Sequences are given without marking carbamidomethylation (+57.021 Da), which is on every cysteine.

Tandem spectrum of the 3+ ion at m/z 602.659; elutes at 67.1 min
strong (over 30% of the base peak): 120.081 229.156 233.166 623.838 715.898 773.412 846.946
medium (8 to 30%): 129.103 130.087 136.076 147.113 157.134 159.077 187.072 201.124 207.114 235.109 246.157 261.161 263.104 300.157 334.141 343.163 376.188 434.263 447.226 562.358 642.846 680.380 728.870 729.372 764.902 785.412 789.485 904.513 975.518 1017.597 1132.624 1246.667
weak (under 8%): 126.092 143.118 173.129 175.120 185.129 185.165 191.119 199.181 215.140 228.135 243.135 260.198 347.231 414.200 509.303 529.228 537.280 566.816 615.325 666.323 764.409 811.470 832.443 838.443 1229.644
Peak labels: y1 +K = 147.113, y3 +TV = 347.231, y4 +S = 434.263, y5 +K = 562.358, y7 +NI = 789.485, y9 +VE = 1017.597, y9^2+ = 509.303, y10 +D = 1132.624, y10^2+ = 566.816, y11 +N = 1246.667, y11^2+ = 623.838, y12^2+ +L = 680.380, y13^2+ +A = 715.898, y14^2+ +D = 773.412, y15^2+ +F = 846.946, b2 +IF = 261.161, b3 +D = 376.188, b4 +A = 447.226, y1-H2O = 129.103, y1-NH3 = 130.087, y2-NH3 = 229.156, y11-NH3 = 1229.644, y11-NH3^2+ = 615.325, y14-H2O^2+ = 764.409, y14-NH3^2+ = 764.902, a2 = 233.166, internal AL-CO = 157.134, internal DA-CO = 159.077, internal TV-CO = 173.129, internal AL = 185.129, internal DA = 187.072, internal TV = 201.124, internal LN = 228.135, internal FD-CO = 235.109, internal FD = 263.104, internal DAL = 300.157, internal FDA = 334.141, internal LND = 343.163, internal DALN = 414.200, immonium F = 120.081
Ranked matches:
- IFDALNDVENIKSTVK (0.99)
PTMs: none
Calculated monoisotopic mass: 1804.9571 Da
Share of listed intensity explained: 79%

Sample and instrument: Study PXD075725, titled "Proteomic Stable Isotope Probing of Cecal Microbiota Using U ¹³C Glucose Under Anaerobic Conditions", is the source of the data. Conditions of this sample: organism: mouse cecal microbiota; treatment: 100% U-13C glucose labelling; medium: deoxygenated M9 medium with 0.3 g/L sodium thioglycolate; setting: anaerobic incubation. Digestion enzyme: trypsin. Fragment spectra were generated by HCD and measured on Orbitrap Fusion Lumos.